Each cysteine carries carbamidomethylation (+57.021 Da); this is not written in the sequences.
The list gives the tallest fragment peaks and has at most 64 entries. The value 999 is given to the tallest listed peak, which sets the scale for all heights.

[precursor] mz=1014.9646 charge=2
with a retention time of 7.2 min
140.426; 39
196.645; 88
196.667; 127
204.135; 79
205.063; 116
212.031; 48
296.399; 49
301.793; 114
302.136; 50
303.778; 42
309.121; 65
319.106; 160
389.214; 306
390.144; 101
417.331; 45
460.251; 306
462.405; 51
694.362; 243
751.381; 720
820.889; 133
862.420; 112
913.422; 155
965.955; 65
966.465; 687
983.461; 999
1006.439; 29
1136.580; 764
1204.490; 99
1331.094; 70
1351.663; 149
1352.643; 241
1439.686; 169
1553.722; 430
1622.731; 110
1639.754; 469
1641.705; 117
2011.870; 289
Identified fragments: 204.14 y2+ | 389.21 y4+ | 460.25 y5+ | 694.36 y7+ | 751.38 y8+ | 966.47 y10+ | 1136.58 y12+ | 1351.66 y14+ | 205.06 b2+ | 319.11 b3+ | 390.14 b4+ | 862.42 y9-NH3+ | 1006.44 p-NH3++
Leading candidate: GM[Oxidation]NASGGSSQGLSQGPHAGQGK, probability 99%
Elemental formula: C79H129N29O32S; Error: +3.3 ppm; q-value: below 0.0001; Source protein: Uncharacterized protein (SMACR_01240, A0A8S8ZG55); Position in protein: 105-126; Order not shown by the fragments: G1-M2, S5-S8, S9-Q10, G11-L12, S13-Q14, P16-H17, G19-Q20, G21-K22

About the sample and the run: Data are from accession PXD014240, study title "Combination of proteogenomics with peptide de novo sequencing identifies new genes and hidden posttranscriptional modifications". The analysed material came from Sordaria macrospora. Experimental condition: strain: R19027 (wild type); genotype: wild type; genome: PRJNA391581; material: mycelium; time: 7 days; medium: BMM liquid medium; method: trypsin digestion, pH 8. The proteins had been digested by trypsin.